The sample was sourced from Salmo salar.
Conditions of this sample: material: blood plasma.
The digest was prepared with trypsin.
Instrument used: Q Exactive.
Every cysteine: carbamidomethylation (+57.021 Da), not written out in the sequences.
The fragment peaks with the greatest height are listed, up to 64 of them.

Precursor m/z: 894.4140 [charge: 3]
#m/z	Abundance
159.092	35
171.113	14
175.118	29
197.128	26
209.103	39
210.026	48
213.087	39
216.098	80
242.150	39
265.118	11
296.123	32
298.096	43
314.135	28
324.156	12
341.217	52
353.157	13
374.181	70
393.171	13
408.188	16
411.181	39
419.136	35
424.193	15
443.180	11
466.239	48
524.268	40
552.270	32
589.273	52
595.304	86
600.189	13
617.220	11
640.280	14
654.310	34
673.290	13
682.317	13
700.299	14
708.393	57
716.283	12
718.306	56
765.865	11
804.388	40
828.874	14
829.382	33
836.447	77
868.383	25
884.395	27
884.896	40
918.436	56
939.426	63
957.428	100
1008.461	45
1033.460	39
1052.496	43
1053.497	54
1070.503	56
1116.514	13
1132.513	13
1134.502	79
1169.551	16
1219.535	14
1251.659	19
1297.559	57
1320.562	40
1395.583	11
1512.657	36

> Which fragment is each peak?
374.181 is y3 +HAF, 589.273 is y5 +SQ, 718.306 is y6 +E, 918.436 is y8 +SL, 1033.460 is y9 +D, 1134.502 is y10 +T, 1297.559 is y11 +Y, 1512.657 is y13 +SQ, 242.150 is b2 +QL, 341.217 is b3 +V, 957.428 is b9, 1070.503 is b10 +L, 700.299 is y6-H2O, 1116.514 is y10-H2O, 640.280 is y11-H2O++, 654.310 is b6-NH3, 939.426 is b9-H2O, 1052.496 is b10-H2O, 1053.497 is b10-NH3, 209.103 is internal HA, 216.098 is internal SQ, 265.118 is internal YT, 353.157 is internal SQH, 424.193 is internal SQHA

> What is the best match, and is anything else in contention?
  QLVSNENGDLVSQYTDSLESQHAF - very high, 99%

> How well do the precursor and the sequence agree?
The expected m/z is 894.4157, making the error -1.9 ppm.

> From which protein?
Fibrinogen beta chain (LOC106578170, A0A1S3NAJ7), residues 155 to 178.

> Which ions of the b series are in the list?
b2, b3, b9 and b10.